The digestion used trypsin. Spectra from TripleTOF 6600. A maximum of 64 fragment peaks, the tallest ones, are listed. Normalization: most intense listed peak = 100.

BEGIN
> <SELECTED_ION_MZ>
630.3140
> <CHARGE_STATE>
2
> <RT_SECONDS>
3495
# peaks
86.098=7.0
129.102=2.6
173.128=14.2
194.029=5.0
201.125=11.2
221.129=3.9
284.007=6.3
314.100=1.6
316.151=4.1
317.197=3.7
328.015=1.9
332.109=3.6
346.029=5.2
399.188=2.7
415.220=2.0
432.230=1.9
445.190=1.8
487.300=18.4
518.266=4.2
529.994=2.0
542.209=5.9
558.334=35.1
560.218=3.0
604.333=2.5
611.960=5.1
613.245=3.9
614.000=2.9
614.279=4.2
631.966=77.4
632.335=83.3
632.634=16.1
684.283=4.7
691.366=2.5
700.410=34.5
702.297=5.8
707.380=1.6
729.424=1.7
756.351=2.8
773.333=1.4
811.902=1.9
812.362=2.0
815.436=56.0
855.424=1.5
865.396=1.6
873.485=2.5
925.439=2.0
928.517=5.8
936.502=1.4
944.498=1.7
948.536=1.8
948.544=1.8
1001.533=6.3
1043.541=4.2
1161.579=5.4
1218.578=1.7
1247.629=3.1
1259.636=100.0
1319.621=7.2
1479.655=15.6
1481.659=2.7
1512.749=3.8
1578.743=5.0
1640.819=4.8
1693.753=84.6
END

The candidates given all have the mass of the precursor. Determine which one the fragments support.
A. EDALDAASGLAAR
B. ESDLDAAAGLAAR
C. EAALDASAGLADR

Chosen: B (ESDLDAAAGLAAR).

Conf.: 99%
Peak assignments: Imm-L/I (86.098), b(3)-H2O (314.100), int. SDL (316.151), y(3) (317.197), b(3) (332.109), b(4) (445.190), y(5) (487.300), b(5)-H2O (542.209), y(6) (558.334), b(5) (560.218), b(6)-H2O (613.245), b(7)-H2O (684.283), y(8) (700.410), b(7) (702.297), b(8) (773.333), y(9) (815.436), b(10)-H2O (925.439), y(10) (928.517), y(11) (1043.541)